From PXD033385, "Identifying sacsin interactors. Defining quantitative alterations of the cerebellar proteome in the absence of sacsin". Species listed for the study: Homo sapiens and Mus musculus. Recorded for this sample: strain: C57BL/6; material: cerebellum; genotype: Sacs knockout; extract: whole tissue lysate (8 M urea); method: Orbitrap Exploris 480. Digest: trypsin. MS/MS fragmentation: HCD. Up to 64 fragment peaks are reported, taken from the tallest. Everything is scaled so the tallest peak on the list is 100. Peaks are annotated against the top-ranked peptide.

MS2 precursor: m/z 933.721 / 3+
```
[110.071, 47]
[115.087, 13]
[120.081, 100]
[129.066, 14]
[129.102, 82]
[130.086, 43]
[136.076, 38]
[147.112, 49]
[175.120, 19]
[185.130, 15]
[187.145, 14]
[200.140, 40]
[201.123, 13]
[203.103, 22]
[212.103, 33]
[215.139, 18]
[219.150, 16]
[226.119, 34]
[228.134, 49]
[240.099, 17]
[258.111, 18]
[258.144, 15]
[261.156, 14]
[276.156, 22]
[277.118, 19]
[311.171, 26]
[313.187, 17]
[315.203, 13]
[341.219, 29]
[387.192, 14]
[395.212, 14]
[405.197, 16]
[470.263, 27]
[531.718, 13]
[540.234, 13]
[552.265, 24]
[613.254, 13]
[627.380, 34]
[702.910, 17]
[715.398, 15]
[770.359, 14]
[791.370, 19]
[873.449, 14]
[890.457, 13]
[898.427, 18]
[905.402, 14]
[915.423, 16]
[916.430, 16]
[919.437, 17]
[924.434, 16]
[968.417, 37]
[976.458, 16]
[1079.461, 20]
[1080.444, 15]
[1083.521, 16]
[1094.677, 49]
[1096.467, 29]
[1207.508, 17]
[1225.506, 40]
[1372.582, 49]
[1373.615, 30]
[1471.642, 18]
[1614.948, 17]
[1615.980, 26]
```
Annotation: 147.112 (y1+), 276.156 (y2+), 405.197 (y3+), 552.265 (y4+), 968.417 (y7+), 1096.467 (y8+), 1225.506 (y9+), 613.254 (y9++), 1372.582 (y10+), 1471.642 (y11+), 203.103 (b2+), 129.102 (y1-H2O+), 130.086 (y1-NH3+), 258.144 (y2-H2O+), 387.192 (y3-H2O+), 1079.461 (y8-NH3+), 540.234 (y8-NH3++), 1207.508 (y9-H2O+), 120.081 (imm. F), 136.076 (imm. Y)
Likeliest peptide: TTPQYM[Oxidation]EGM[Oxidation]EQVFEQC[Carbamidomethyl]QQFEEK, probable
PTMs: oxidation on M6, oxidation on M9 and carbamidomethylation on C16 | Bonds covered: 10 of 21 | Protein's organism: Mus musculus | Measured neutral mass: 2798.141 Da | Residues the ladder does not order: P3-Q11, C16-Q18